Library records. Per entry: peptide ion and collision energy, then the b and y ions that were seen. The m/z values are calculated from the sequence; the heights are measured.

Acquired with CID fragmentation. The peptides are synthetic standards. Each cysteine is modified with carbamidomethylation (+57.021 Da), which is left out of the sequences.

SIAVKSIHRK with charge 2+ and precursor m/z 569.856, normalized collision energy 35
640.389:999 y5
469.798:878 y8^2
496.804:736 b9^2
768.484:714 y6
272.160:516 b3
553.357:373 y4
440.273:340 y3
201.123:263 b2
371.229:230 b4
434.280:220 y7^2
384.746:176 y6^2
938.589:176 y8
992.600:132 b9
586.356:121 b6
836.499:121 b8
303.214:110 y2
526.340:99 y9^2
867.552:99 y7
499.324:55 b5
320.698:33 y5^2
699.440:33 b7
418.753:22 b8^2
350.224:11 b7^2

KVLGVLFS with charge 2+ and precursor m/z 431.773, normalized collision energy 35
497.345:999 b5
366.202:656 y3
757.497:414 b7
379.252:363 b7^2
610.429:363 b6
253.118:212 y2
341.255:141 b3
522.292:111 y5
635.376:101 y6
228.171:40 b2
199.642:20 b4^2
398.276:20 b4

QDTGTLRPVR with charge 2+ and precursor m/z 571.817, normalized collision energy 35
450.275:999 y8^2
371.240:60 y3
968.516:50 b9
175.119:30 y1
772.395:30 b7
507.788:20 y9^2
527.341:20 y4
399.751:10 y7^2

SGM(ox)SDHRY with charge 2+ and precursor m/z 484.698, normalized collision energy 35
475.241:999 y3
394.161:330 b7^2
412.671:240 y6^2
677.300:190 y5
338.182:110 y2
441.182:110 y7^2
590.268:70 y4
631.214:50 b6
182.081:40 y1
292.096:40 b3
339.154:40 y5^2
494.155:30 b5
379.128:20 b4
787.315:20 b7

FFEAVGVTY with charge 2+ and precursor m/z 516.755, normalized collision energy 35
594.292:999 b5
439.219:828 y4
750.382:371 b7
283.129:342 y2
851.430:228 b8
182.081:200 y1
495.224:171 b4
538.287:114 y5
382.197:86 y3
424.187:57 b3
651.314:57 b6
295.144:29 b2
609.324:29 y6

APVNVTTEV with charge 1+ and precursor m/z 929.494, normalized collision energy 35
812.415:999 b8
481.277:500 b5
582.325:220 b6
683.372:220 b7
382.208:170 b4
662.336:80 y6
858.457:50 y8
449.224:30 y4
548.293:20 y5
268.166:10 b3

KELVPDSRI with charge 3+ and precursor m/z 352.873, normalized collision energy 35
294.161:999 y5^2
470.297:470 b4
587.315:100 y5
371.229:90 b3
235.652:60 b4^2
490.262:60 y4
343.695:40 y6^2
375.235:40 y3
284.179:30 b5^2
341.692:30 b6^2
463.259:20 b8^2
258.145:10 b2

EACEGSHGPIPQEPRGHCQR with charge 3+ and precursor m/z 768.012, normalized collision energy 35
632.802:999 y10^2
455.725:719 y7^2
834.910:410 y14^2
634.214:360 b6
906.937:320 y16^2
737.870:300 y12^2
1038.431:210 b10
1039.485:130 y8
878.426:120 y15^2
971.458:110 y17^2
828.294:100 b8
910.442:70 y7
1051.474:70 y18^2
1167.544:70 y9
657.289:60 y5
745.322:60 b14^2
1392.585:60 b13
696.796:50 b13^2
520.246:40 y8^2
584.275:30 y9^2
600.267:30 y4
689.344:30 y11^2
766.381:30 y13^2
1264.596:30 y10
329.148:20 y5^2
361.118:20 b3
463.208:20 y3
490.160:20 b4
519.719:20 b10^2
547.182:20 b5
568.245:20 b11^2
920.413:20 b17^2
1263.542:20 b12
1377.680:20 y11
300.637:10 y4^2
386.140:10 b7^2
407.198:10 y6^2
823.373:10 b15^2
851.884:10 b16^2

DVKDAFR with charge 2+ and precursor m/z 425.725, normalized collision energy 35
368.211:999 y6^2
318.677:490 y5^2
508.251:390 y4
636.346:230 y5
393.224:120 y3
458.225:50 b4
215.103:30 b2
175.119:20 y1
322.187:20 y2
343.198:20 b3

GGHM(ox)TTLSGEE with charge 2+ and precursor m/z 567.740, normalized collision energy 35
494.214:999 b10^2
714.324:869 b7
801.356:629 b8
421.157:559 y4
987.420:519 b10
510.719:260 y9^2
858.377:220 b9
534.241:200 y5
334.124:170 y3
601.240:170 b6
500.192:110 b5
539.229:80 y10^2
635.288:70 y6
277.103:50 y2
399.145:50 b4
429.692:40 b9^2
736.336:40 y7
883.371:30 y8
252.109:20 b3
401.182:20 b8^2

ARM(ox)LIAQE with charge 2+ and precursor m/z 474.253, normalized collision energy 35
601.349:999 b5
400.726:470 b7^2
347.156:450 y3
800.445:400 b7
672.386:370 b6
276.119:150 y2
488.265:130 b4
148.060:100 y1
460.240:100 y4
336.697:70 b6^2
228.146:30 b2
720.360:30 y6
375.181:20 b3
438.734:20 y7^2
573.324:20 y5

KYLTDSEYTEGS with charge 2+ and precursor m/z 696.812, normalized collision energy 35
644.291:999 b11^2
1000.462:516 b8
1230.552:451 b10
1101.510:419 b9
556.225:322 y5
837.399:322 b7
615.780:290 b10^2
621.324:258 b5
988.374:193 y9
393.162:129 y4
506.297:129 b4
405.250:97 b3
292.166:64 b2
708.356:64 b6
772.300:64 y7
887.326:64 y8

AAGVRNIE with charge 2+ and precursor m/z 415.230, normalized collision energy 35
687.378:999 y6
682.399:789 b7
344.193:470 y6^2
531.289:430 y4
148.060:340 y1
341.703:240 b7^2
379.711:220 y7^2
143.081:210 b2
299.171:140 b4
569.315:100 b6
200.103:80 b3
261.145:70 y2
630.357:70 y5
455.272:50 b5
375.187:30 y3
758.416:30 y7
228.140:20 b5^2